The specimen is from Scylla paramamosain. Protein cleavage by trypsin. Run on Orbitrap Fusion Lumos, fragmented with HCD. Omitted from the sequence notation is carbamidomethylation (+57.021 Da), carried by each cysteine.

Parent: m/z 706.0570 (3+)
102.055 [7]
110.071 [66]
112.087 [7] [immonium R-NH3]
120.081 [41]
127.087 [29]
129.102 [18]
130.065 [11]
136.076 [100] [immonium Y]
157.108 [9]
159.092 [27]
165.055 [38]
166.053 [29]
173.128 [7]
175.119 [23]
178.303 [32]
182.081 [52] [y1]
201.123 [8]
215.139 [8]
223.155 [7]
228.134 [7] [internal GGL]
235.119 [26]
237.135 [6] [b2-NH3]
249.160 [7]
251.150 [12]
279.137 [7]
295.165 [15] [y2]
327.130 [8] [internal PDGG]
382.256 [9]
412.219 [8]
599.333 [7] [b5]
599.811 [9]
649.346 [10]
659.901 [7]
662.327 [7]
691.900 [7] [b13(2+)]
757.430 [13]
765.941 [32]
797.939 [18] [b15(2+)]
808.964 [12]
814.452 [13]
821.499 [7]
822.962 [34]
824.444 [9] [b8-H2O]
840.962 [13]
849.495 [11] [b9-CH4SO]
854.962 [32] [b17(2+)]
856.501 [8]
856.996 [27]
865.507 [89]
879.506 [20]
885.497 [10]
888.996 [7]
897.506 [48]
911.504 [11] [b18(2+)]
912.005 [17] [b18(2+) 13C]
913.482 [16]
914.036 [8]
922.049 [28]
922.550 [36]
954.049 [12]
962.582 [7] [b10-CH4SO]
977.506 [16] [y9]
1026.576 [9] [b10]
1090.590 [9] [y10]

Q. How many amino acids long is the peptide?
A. It contains 20 residues.

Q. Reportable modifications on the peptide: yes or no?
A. Modified: yes (oxidation on M3).

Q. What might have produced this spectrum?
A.
1) RPM(+15.99)VVVGSALLSRPDGGLLY (98%)

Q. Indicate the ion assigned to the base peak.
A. The signal at m/z 136.076 corresponds to immonium Y, namely the immonium ion of tyrosine.

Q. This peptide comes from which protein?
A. NADH-ubiquinone oxidoreductase 75 kDa subunit, mitochondrial (O3P69_002825, A0AAW0UQ39), residues 463 to 482.

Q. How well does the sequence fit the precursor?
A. theoretical_mz=706.0576; error=-0.9 ppm.